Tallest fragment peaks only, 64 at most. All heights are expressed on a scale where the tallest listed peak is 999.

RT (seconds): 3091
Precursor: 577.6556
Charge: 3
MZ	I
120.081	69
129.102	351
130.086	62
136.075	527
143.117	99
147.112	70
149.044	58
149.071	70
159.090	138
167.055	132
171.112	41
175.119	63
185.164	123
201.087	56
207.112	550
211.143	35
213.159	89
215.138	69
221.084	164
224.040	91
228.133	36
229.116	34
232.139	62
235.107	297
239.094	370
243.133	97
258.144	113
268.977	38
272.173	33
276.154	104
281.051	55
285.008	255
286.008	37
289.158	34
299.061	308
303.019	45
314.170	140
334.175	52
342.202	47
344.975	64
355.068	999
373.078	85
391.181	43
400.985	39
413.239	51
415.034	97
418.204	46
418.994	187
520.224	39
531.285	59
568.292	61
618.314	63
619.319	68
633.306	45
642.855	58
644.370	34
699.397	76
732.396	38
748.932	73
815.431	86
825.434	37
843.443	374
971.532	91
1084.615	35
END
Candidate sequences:
- AYVLEALKPLLEDEK: 99%
Mods: none | Chemical formula: C80H131N17O25 | Calculated mass: 1729.9502 Da | Explained intensity: 42% | Bond coverage: 11 of 14 | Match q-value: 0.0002 | Precursor neutral mass: 1729.945 Da | Order not shown by the fragments: A1-Y2, E5-A6, P9-L10
Identified fragments: 147.112 [y1+] | 276.154 [y2+] | 391.181 [y3+] | 520.224 [y4+] | 633.306 [y5+] | 843.443 [y7+] | 971.532 [y8+] | 1084.615 [y9+] | 642.855 [y11++] | 699.397 [y12++] | 748.932 [y13++] | 235.107 [b2+] | 334.175 [b3+] | 129.102 [y1-H2O+] | 130.086 [y1-NH3+] | 258.144 [y2-H2O+] | 825.434 [y7-H2O+] | 207.112 [a2+] | 314.170 [int(LEA)] | 342.202 [int(VLE)] | 413.239 [int(VLEA)] | 568.292 [int(PLLED)] | 136.075 [imm. Y]

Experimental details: Digestion was done with trypsin. The instrument was Q Exactive HF.